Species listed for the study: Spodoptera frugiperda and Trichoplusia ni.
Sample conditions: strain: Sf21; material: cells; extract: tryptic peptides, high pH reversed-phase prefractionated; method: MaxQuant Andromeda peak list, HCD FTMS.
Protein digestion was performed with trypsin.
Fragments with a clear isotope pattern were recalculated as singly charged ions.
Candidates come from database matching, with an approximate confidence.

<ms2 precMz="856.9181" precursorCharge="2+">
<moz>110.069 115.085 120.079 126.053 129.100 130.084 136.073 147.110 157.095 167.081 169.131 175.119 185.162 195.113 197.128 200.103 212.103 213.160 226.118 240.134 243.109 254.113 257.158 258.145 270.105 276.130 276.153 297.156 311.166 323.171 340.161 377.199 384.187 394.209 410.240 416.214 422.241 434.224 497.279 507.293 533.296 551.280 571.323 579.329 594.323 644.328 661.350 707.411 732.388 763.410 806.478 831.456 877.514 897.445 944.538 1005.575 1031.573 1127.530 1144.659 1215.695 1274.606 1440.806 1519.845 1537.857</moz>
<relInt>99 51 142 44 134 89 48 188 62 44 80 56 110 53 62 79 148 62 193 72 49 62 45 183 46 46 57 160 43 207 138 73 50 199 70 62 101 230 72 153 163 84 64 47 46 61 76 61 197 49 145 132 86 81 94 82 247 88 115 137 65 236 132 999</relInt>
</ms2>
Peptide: VPNQFTEGW(kyn)VEFQK
Reliability: probable
Modified residues: oxidation to kynurenine on W9
Error: +0.6 ppm
Backbone bonds with an ion: 8 of 13
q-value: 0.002
Interpreted peaks: {"147.11": "y1", "422.24": "y3", "551.28": "y4", "897.45": "y7", "1127.53": "y9", "1274.61": "y10", "197.13": "b2", "311.17": "b3", "130.08": "y1-NH3", "257.16": "y2-H2O", "258.15": "y2-NH3", "169.13": "a2", "120.08": "imm F"}